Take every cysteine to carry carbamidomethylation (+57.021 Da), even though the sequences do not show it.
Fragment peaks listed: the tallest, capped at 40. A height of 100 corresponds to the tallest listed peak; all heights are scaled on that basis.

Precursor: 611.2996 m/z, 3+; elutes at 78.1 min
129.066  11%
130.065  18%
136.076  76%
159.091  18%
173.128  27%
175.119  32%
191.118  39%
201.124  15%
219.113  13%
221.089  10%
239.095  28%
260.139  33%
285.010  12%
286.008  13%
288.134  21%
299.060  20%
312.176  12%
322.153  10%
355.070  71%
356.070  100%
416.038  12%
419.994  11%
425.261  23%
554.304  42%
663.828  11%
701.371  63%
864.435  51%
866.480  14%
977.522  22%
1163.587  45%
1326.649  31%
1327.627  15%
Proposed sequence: FATWYGELYFELHR (prob. 0.99)
Formula: C90H118N20O22
Theoretical neutral mass: 1830.8730 Da
Explained intensity: 58%
Cleavages seen: 10 of 13
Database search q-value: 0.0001
From protein: Alpha-mannosidase (ASPBRDRAFT_115517, A0A1L9UVH3)
Observed mass: 1830.877 Da
What each peak is: 175.119 y1, 312.176 y2, 425.261 y3, 554.304 y4, 701.371 y5, 864.435 y6, 977.522 y7, 1163.587 y9, 1326.649 y10, 663.828 y10²⁺, 219.113 b2, 191.118 a2, 260.139 internal TW-CO, 288.134 internal TW, 136.076 imm(Y), 159.091 imm(W)

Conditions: Organism(s): Aspergillus brasiliensis CBS 101740. Experimental condition: strain: CBS 101740; material: conidia; treatment: untreated control; dose: 0 J/cm2. The sample was digested using trypsin. Note that the instrument was Q Exactive HF.